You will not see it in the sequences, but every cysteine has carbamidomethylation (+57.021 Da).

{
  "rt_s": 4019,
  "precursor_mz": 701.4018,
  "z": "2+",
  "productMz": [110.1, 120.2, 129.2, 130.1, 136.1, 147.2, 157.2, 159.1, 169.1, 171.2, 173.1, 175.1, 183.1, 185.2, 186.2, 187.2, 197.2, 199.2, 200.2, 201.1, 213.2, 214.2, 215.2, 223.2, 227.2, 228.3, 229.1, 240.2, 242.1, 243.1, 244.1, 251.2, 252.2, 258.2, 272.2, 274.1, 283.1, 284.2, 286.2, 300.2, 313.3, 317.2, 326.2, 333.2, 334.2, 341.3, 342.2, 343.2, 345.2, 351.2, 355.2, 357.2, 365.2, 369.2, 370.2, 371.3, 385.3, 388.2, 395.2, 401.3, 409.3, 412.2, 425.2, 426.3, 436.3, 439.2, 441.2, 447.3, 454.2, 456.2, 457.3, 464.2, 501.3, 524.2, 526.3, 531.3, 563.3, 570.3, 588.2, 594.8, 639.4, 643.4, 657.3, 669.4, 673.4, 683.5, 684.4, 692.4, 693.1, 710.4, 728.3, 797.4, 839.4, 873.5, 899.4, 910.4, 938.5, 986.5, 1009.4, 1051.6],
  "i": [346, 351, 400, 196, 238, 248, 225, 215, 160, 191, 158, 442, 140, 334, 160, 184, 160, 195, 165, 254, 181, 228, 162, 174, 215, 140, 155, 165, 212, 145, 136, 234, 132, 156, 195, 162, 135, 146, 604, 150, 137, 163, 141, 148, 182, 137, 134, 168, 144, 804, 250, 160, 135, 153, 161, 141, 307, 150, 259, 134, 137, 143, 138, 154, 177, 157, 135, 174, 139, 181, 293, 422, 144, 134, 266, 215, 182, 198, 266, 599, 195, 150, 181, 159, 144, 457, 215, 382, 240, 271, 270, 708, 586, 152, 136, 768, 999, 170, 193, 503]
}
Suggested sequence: VNHLVEALTHLR
Conf.: high, 99%
PTMs: none
Calculated mass: 1400.7888 Da
Share of listed intensity explained: 29%
Bonds covered: 9 of 11
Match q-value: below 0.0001
Neutral mass: 1400.789 Da
Order not shown by the fragments: V1-N2, H10-L11
Fragment ions:
110.1 → immonium H
175.1 → y1
197.2 → b2-NH3
214.2 → b2
333.2 → b3-H2O
334.2 → b3-NH3
351.2 → b3
425.2 → y3
436.3 → a4
447.3 → b4-NH3
464.2 → b4
526.3 → y4
563.3 → b5
594.8 → y10++
639.4 → y5
710.4 → y6
839.4 → y7
938.5 → y8
1051.6 → y9

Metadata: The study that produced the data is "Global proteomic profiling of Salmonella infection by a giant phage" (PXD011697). Source species: Salmonella phage SPN3US. The sample: material: cells; medium: M9CA medium with glucose. The protein sample was treated with trypsin for digestion. The spectra were recorded on Orbitrap Fusion Lumos. MS2 resolution: low (0.5 m/z tolerance).